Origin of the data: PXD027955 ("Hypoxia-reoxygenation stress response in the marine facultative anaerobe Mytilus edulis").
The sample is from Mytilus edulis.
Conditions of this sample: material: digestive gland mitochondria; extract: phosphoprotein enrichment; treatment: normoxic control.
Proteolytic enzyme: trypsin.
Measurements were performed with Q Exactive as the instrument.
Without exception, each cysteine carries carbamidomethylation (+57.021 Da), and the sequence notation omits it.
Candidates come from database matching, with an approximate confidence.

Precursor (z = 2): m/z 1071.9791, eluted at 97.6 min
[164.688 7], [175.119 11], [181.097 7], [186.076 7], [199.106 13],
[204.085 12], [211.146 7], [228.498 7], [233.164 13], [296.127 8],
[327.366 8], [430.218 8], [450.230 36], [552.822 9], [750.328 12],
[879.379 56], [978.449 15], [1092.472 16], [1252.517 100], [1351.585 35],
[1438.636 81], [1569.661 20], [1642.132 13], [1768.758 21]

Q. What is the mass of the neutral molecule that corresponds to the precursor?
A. 2141.944 Da, which is the difference m/z − 1.00728 multiplied by 2.

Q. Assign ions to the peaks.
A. 175.119: y1, 450.230: y4, 750.328: y7, 879.379: y8, 978.449: y9, 1092.472: y10, 1252.517: y11, 1351.585: y12, 1438.636: y13, 1569.661: y14, 233.164: a2, 181.097: internal-PT-H2O, 199.106: internal-PT

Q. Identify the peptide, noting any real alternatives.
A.
- IFDPTMSVCNVENADSSTR (0.99)